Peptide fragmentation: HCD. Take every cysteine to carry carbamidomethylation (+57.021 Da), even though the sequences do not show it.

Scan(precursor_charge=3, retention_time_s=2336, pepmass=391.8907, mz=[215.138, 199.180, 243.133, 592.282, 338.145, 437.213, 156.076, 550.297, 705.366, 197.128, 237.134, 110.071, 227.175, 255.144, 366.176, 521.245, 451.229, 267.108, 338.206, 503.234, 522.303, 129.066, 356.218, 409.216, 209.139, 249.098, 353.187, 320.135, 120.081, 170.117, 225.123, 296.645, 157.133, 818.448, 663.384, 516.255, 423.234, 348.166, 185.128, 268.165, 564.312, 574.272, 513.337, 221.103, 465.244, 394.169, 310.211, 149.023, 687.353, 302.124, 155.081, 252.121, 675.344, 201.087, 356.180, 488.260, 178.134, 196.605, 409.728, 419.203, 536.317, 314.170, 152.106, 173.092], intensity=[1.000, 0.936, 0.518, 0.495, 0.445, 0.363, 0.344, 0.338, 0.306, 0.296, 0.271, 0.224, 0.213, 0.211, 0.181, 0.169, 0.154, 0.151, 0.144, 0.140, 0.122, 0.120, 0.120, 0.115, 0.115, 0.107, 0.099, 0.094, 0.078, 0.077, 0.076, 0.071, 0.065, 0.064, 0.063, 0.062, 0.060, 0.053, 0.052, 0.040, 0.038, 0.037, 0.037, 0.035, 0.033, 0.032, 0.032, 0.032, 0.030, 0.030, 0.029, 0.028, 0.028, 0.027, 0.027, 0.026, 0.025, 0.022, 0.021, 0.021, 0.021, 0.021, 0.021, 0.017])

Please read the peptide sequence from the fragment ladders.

Precursor neutral mass is 1172.650 Da (m/z 391.8907, charge state 3+).

y series | from C-terminus | start H2O + H+ (19.018):
y1 156.076: +137.058 = H
y2 255.144: +99.068 = V
y4 521.245: +266.101 = a gap that may be E + H (this step gives no order)
y5 592.282: +71.037 = A
y6 705.366: +113.084 = L/I
y7 818.448: +113.082 = L/I
Gap from the last y ion to MH+: 355.21 = a stretch that the mass alone does not identify

b series read N-terminus first; origin at a proton (1.007):
b2 227.175: +226.168 = perhaps L/I + L/I
b3 356.218: +129.043 = E

What the steps support is <226.168>ELLA<266.101>VH; they leave the rest open. L is written for L/I.

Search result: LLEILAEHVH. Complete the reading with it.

226.168 = LL (calculated 226.168)
266.101 = EH (calculated 266.102)
Its calculated mass is 1172.655 Da, and the precursor gives 1172.650.

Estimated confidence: confident, 99%
Peaks accounted for: 215.14: internal-LE-CO, 199.18: a2, 243.13: internal-LE, 592.28: y5, 338.15: internal-AEH, 437.21: internal-AEHV, 156.08: y1, 705.37: y6, 237.13: y2-H2O, 110.07: H immonium, 227.18: b2, 255.14: y2, 366.18: internal-EHV, 521.25: y4, 451.23: internal-LAEH, 267.11: internal-EH, 338.21: b3-H2O, 503.23: y4-H2O, 356.22: b3, 249.10: internal-EH-H2O, 353.19: y6^2, 320.14: internal-AEH-H2O, 225.12: internal-LE-H2O, 296.65: y5^2, 157.13: internal-LA-CO, 818.45: y7, 348.17: internal-EHV-H2O, 185.13: internal-LA, 574.27: y5-H2O, 465.24: y8-H2O^2, 687.35: y6-H2O, 252.12: y4-H2O^2, 201.09: internal-AE, 196.61: y3^2, 409.73: y7^2, 314.17: internal-LAE, 173.09: internal-AE-CO